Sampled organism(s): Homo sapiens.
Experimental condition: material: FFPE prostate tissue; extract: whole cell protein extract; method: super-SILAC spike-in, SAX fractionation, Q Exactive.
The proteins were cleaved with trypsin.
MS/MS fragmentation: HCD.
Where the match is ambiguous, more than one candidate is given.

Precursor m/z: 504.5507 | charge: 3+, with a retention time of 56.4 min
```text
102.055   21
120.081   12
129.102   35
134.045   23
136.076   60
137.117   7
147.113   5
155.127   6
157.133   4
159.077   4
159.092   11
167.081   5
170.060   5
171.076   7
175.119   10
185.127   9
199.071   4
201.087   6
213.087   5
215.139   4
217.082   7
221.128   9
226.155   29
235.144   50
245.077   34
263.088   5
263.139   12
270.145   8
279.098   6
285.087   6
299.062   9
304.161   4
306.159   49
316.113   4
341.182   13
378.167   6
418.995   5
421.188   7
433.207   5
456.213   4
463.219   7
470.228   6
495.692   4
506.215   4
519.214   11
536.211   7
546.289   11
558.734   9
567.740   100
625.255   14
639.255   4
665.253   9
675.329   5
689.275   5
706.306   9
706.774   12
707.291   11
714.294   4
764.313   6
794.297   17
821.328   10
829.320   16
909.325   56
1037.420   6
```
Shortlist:
  VYDPKN(deam)EEDDMR (0.99)
Elemental formula: C62H94N16O26S
Mass error: +3.8 ppm
Explained intensity: 63%
Cleavages seen: 10 of 11
Source protein: Nucleobindin-1 (NUCB1, Q02818)
Location: 276-287
Protein's organism: Homo sapiens
Neutral mass: 1510.630 Da
Fragment assignments: y1 175.119; y2 306.159; y3 421.188; y4 536.211; y5 665.253; y6 794.297; y7 909.325; y8 1037.420; y8 2+ 519.214; y9 2+ 567.740; y10 2+ 625.255; b2 263.139; b3 378.167; y9-H2O 2+ 558.734; a2 235.144; int. DP 213.087; int. N(deam)E-CO 217.082; int. PK 226.155; int. N(deam)E 245.077; int. YD 279.098; int. DPK 341.182; int. PKN(deam)EED 714.294; imm. E 102.055; imm. Y 136.076